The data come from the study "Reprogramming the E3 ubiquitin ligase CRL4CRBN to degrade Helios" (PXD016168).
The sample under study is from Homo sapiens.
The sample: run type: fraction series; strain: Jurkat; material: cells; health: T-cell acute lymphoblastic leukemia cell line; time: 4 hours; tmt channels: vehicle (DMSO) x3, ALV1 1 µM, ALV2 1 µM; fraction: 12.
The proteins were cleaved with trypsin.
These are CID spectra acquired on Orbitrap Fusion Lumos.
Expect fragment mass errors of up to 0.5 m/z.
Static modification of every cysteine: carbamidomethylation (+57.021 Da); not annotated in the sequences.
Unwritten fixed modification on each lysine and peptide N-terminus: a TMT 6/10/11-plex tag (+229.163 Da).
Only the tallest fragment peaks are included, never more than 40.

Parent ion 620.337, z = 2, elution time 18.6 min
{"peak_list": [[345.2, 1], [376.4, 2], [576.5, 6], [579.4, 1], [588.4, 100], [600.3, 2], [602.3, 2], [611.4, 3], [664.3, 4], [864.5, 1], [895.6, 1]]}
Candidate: DGM(+15.99)DTVK
Certainty: very likely, 90%
Chemical formula: C46[13C]8H92N10[15N]2O18S | Calculated monoisotopic mass: 1238.6582 Da | Stretches of unproven order: G2-D4, T5-V6
Fragment annotation: 376.4 -> y1 | 576.5 -> y3 | 895.6 -> y6 | 345.2 -> b1 | 664.3 -> b4 | 864.5 -> b6 | 611.4 -> p-H2O^2